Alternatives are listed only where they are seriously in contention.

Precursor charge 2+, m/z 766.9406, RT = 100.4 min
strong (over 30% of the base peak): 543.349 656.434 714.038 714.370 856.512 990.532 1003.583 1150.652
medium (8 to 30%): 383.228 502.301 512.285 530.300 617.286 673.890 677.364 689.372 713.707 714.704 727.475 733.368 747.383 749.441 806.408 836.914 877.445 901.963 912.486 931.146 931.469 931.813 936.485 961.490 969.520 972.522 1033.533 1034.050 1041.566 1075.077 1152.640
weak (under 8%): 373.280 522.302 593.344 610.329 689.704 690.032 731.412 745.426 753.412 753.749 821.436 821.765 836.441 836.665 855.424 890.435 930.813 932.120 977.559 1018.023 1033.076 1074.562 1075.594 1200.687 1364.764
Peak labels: 543.349 is y5, 656.434 is y6, 727.475 is y7, 856.512 is y8, 1003.583 is y9, 502.301 is y9^2, 1150.652 is y10, 731.412 is y13^2, 383.228 is b4, 530.300 is b5, 677.364 is b6, 806.408 is b7, 877.445 is b8, 990.532 is b9, 673.890 is y12-18^2, 512.285 is b5-18, 972.522 is b9-18
Rank 1: APTLFFEALPLSVK
Estimated confidence: almost certain
Modified residues: none
Chemical formula: C75H117N15O19
Monoisotopic mass: 1531.8650 Da
Error: +1.1 ppm
Intensity explained: 52%
Bonds covered: 7 of 13
Measured neutral mass: 1531.867 Da
Order not shown by the fragments: P2-L4, P10-K14

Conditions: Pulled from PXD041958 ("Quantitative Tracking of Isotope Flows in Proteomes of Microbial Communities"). Conditions of this sample: organism: acid mine drainage microbial community; material: biofilm; time: time point 0; setting: laboratory bioreactor, 40 °C, aerobic. The proteins were cleaved with trypsin. Acquired on LTQ Orbitrap Velos with CID.